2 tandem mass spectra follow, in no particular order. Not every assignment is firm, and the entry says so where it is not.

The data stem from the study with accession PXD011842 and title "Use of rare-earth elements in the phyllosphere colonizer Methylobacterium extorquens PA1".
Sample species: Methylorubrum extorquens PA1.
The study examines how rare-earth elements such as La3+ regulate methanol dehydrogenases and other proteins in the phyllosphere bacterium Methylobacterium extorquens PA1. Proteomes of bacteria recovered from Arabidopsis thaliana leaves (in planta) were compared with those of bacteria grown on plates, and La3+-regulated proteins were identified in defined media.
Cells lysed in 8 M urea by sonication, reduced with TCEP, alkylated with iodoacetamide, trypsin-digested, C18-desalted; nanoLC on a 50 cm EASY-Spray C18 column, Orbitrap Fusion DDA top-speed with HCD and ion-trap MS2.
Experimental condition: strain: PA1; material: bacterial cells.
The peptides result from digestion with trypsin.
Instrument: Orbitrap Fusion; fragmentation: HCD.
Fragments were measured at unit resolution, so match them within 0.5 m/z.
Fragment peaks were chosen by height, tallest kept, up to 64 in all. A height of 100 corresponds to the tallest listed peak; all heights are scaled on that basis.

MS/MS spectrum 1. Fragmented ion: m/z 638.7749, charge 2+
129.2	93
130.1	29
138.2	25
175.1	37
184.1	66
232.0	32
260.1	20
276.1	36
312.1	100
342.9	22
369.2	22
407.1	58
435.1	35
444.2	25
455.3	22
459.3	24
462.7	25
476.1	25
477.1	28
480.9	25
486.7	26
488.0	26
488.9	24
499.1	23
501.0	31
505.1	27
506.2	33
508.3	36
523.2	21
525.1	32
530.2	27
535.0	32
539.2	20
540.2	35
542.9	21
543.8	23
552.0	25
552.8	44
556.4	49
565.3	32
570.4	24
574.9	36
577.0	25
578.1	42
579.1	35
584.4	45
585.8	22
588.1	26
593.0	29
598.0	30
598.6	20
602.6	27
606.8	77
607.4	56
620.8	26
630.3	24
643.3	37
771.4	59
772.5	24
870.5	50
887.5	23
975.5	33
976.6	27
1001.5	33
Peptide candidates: {"[+57.0215]-AM[+15.9949]MVQSEDHR": "favoured, 75%", "[+57.0215]-AMM[+15.9949]VQSEDHR": "outside chance, 10%"}
Fragment annotation for the first candidate:
m/z 175.1: y1
m/z 312.1: y2
m/z 556.4: y4
m/z 643.3: y5
m/z 771.4: y6
m/z 870.5: y7
m/z 1001.5: y8
m/z 574.9: y9^2
m/z 129.2: b1
m/z 276.1: b2
m/z 407.1: b3
m/z 506.2: b4
m/z 552.0: b9^2
m/z 772.5: y6 13C

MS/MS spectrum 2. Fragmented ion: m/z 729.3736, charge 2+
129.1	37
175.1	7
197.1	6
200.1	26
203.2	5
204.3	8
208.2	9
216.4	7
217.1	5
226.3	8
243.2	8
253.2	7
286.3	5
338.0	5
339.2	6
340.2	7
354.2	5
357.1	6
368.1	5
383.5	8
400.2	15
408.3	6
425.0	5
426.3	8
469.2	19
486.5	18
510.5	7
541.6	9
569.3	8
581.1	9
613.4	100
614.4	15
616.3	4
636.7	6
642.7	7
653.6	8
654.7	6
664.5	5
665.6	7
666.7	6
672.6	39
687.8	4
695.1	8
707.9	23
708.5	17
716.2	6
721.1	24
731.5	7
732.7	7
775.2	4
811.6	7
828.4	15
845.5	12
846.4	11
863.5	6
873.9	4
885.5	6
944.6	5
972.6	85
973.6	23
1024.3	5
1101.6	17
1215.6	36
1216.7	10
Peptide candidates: {"[+43.0058]-AKNEPFDPELVR": "favoured, 75%", "another sequence or form": "outside chance, 25%"}
Fragment annotation:
m/z 175.1: y1
m/z 613.4: y5
m/z 972.6: y8
m/z 1101.6: y9
m/z 1215.6: y10
m/z 672.6: y11^2
m/z 243.2: b2
m/z 845.5: b7
m/z 226.3: b2-NH3
m/z 339.2: b3-H2O
m/z 340.2: b3-NH3
m/z 469.2: b4-NH3
m/z 828.4: b7-NH3
m/z 614.4: y5 13C
m/z 973.6: y8 13C
m/z 1216.7: y10 13C